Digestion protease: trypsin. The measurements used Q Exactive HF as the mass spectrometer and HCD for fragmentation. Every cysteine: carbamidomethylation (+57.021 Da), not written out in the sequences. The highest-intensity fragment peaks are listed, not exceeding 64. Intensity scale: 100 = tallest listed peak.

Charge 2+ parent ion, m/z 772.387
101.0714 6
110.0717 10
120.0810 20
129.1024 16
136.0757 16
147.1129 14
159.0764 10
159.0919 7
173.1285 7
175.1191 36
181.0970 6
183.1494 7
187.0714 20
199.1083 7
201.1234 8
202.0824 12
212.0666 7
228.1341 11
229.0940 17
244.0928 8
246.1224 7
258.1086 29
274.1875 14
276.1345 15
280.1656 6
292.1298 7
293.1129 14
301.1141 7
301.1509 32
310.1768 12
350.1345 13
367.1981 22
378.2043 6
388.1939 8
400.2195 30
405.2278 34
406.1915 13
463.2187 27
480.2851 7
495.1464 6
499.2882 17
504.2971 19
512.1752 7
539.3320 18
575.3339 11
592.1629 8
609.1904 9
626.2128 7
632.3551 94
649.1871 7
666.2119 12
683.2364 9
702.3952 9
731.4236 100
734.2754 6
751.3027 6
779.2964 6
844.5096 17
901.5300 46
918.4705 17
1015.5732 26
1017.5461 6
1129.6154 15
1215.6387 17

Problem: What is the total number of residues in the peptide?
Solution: Residues: 15.

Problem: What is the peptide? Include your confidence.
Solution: GENNNNGIVGAVMVR (secure, 99%)

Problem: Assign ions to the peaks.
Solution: y1 175.1191 | y2 274.1875 | y3 405.2278 | y4 504.2971 | y5 575.3339 | y6 632.3551 | y7 731.4236 | y8 844.5096 | y9 901.5300 | y10 1015.5732 | y11 1129.6154 | b2 187.0714 | b3 301.1141 | b5-NH3 512.1752 | b6-NH3 626.2128 | b7-NH3 683.2364 | a2 159.0764 | internal-VGA 228.1341 | internal-NN 229.0940 | internal-EN 244.0928